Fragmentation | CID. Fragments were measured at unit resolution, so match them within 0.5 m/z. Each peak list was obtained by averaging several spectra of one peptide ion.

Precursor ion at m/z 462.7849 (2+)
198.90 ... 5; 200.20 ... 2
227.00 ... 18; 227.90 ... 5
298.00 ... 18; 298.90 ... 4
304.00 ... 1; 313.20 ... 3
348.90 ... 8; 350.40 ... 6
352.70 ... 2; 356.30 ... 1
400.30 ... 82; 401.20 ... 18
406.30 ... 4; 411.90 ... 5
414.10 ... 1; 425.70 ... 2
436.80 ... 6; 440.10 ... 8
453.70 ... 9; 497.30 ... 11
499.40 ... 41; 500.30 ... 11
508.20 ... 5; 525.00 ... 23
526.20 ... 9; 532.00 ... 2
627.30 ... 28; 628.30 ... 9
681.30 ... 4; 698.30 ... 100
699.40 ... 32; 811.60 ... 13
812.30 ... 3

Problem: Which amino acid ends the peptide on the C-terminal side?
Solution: Arginine (R)

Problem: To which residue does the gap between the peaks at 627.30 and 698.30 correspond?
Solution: The distance between the peaks is 71.00, which fits the residue mass of alanine (A), 71.04.

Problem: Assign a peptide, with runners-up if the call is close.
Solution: {"ILAQVPAGR": "confident"}

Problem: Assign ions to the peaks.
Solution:
  698.30 y7
  400.30 y4
  499.40 y5
  699.40 y7 iso1
  627.30 y6
  227.00 b2
  298.00 b3
  401.20 y4 iso1
  811.60 y8
  497.30 a5
  500.30 y5 iso1
  453.70 precursor-H2O++
  628.30 y6 iso1
  508.20 b5-NH3
  681.30 y7-NH3
  406.30 y8++

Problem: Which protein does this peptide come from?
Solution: 3-oxoacyl-[acyl-carrier-protein] reductase FabG (fabG, P0AEK2), residues 200 to 208.

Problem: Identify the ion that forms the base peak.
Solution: The m/z 698.30 peak is y7, meaning the last 7 residues (AQVPAGR), charge 1+.

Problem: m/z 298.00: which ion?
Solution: m/z 298.00 represents b3, namely the first 3 residues (ILA), charge 1+.